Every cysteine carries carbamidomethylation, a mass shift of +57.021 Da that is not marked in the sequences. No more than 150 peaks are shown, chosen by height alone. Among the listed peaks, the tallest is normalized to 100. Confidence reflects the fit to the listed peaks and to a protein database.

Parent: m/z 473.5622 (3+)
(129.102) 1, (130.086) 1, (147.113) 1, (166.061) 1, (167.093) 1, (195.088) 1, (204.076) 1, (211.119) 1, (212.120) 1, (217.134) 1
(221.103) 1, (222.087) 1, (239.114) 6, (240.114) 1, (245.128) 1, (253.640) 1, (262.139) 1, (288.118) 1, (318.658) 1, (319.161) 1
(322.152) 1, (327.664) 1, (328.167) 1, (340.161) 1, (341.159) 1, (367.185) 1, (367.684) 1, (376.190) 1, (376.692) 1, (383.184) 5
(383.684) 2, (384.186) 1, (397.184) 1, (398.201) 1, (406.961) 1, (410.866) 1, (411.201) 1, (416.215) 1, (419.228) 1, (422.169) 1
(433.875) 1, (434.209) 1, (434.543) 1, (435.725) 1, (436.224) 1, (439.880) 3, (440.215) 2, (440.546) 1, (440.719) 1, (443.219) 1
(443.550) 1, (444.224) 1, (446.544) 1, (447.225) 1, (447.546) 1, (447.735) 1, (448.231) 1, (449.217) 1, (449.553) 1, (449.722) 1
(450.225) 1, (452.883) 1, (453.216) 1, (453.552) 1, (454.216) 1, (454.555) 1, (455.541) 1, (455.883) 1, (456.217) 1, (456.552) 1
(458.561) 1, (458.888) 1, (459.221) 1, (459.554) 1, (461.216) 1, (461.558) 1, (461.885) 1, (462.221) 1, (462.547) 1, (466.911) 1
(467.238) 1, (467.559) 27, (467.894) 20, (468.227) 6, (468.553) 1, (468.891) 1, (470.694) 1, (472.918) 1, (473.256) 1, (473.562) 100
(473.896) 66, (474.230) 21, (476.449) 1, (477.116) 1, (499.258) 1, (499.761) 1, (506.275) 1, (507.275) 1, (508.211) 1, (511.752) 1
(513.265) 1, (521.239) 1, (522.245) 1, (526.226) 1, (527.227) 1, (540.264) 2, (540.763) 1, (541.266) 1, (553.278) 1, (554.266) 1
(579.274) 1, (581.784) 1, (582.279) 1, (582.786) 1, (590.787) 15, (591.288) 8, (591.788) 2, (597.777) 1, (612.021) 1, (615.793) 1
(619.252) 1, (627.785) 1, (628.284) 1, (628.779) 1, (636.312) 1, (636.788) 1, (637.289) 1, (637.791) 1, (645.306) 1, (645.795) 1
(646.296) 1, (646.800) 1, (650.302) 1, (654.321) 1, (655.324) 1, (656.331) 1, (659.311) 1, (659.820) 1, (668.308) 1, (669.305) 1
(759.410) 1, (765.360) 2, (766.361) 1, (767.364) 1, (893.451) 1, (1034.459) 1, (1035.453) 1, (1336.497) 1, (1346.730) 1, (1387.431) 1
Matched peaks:
147.113 y1
262.139 y2
422.169 y3
521.239 y4
668.308 y5
765.360 y6
383.184 y6^2+
893.451 y7
511.752 y8^2+
540.264 y9^2+
590.787 y10^2+
659.311 y11^2+
439.880 y11^3+
239.114 b2
340.161 b3
397.184 b4
526.226 b5
654.321 b6
327.664 b6^2+
376.190 b7^2+
449.722 b8^2+
499.258 b9^2+
579.274 b10^2+
636.788 b11^2+
129.102 y1-H2O
130.086 y1-NH3
650.302 y5-H2O
581.784 y10-H2O^2+
221.103 b2-H2O
322.152 b3-H2O
508.211 b5-H2O
636.312 b6-H2O
318.658 b6-H2O^2+
367.185 b7-H2O^2+
627.785 b11-H2O^2+
211.119 a2
467.559 prec-H2O^3+
473.562 prec^3+
217.134 internal PF-CO
245.128 internal PF
288.118 internal TGE
416.215 internal TGEK
619.252 internal PFVCD
212.120 a2 M+1
319.161 b6-H2O^2+ M+1
328.167 b6^2+ M+1
367.684 b7-H2O^2+ M+1
376.692 b7^2+ M+1
383.684 y6^2+ M+1
384.186 y6^2+ M+2
440.215 y11^3+ M+1
440.546 y11^3+ M+2
450.225 b8^2+ M+1
467.894 prec-H2O^3+ M+1
468.227 prec-H2O^3+ M+2
473.896 prec^3+ M+1
474.230 prec^3+ M+2
499.761 b9^2+ M+1
522.245 y4 M+1
527.227 b5 M+1
540.763 y9^2+ M+1
541.266 y9^2+ M+2
591.288 y10^2+ M+1
591.788 y10^2+ M+2
628.284 b11-H2O^2+ M+1
637.289 b11^2+ M+1
637.791 b11^2+ M+2
655.324 b6 M+1
656.331 b6 M+2
669.305 y5 M+1
766.361 y6 M+1
767.364 y6 M+2
Peptide call: THTGEKPFVCDK
Conf.: confident
Other contenders: -
Monoisotopic mass: 1417.6660 Da | Mass error: -0.9 ppm | Cleavages seen: 11 of 11 | Observed mass: 1417.665 Da

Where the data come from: Recorded for this sample: run type: standard. Fragment ions were generated by HCD. Material: synthetic peptides.